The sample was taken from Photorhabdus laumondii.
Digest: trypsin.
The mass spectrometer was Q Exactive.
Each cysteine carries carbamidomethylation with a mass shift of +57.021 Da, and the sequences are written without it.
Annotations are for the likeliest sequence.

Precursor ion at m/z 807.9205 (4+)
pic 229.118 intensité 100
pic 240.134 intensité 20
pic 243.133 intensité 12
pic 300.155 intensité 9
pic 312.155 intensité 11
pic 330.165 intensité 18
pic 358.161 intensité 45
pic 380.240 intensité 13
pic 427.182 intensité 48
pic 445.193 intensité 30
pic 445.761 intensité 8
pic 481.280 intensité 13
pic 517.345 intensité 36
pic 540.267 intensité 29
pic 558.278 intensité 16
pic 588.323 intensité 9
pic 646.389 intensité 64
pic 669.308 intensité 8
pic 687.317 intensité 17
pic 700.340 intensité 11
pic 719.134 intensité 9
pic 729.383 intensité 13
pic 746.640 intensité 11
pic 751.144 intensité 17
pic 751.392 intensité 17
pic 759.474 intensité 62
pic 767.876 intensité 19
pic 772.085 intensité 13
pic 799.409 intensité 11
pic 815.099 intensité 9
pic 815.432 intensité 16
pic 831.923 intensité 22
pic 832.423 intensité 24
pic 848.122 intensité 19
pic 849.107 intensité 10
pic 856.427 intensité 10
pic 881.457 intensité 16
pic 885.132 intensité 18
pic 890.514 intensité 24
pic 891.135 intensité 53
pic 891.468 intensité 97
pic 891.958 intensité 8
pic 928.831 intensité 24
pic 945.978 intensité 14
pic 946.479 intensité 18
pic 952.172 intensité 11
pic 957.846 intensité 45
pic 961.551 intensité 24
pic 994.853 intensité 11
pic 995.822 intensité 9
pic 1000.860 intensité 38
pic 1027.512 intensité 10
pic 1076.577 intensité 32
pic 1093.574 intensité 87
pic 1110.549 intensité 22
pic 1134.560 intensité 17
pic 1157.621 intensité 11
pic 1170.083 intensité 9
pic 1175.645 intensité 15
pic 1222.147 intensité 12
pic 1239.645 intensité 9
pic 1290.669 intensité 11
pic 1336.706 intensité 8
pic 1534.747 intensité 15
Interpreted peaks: 229.12 b2 | 891.47 y23³⁺ iso1 | 1093.57 y19²⁺ | 646.39 y5 | 759.47 y6 | 891.14 y23³⁺ | 427.18 b4-H2O | 358.16 b3 | 957.85 y25³⁺ | 1000.86 y26³⁺ | 517.35 y4 | 1076.58 y9 | 445.19 b4 | 540.27 b5-H2O | 961.55 y8 | 832.42 y14²⁺ iso1 | 928.83 y24³⁺ | 890.51 y7 | 831.92 y14²⁺ | 767.88 y13²⁺ | 848.12 y22³⁺ | 946.48 y16²⁺ iso1 | 330.17 a3 | 1134.56 b20²⁺ | 687.32 b6 | 815.43 y21³⁺ iso1 | 881.46 y15²⁺ | 558.28 b5 | 1534.75 y13 | 1175.65 y10 | 945.98 y16²⁺ | 481.28 y8²⁺ | 380.24 y6²⁺ | 772.09 y20³⁺ | 729.38 y19³⁺ | 1222.15 y21²⁺ | 243.13 internal-LE | 1290.67 y11 | 1157.62 y20²⁺ | 1027.51 b18²⁺ | 1239.65 b11 | 1170.08 b21²⁺ | 815.10 y21³⁺ | 588.32 y10²⁺ | 669.31 b6-H2O | 445.76 y7²⁺
Best hit: DLESIEVEKPVVEVKDEDVDAMLETLRK, near certain, 99%
PTMs: none
Chemical formula: C139H234N34O51S
Theoretical neutral mass: 3227.6483 Da
Error: +1.4 ppm
Matched intensity: 85%
Bond coverage: 21 of 27
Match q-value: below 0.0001
Measured neutral mass: 3227.653 Da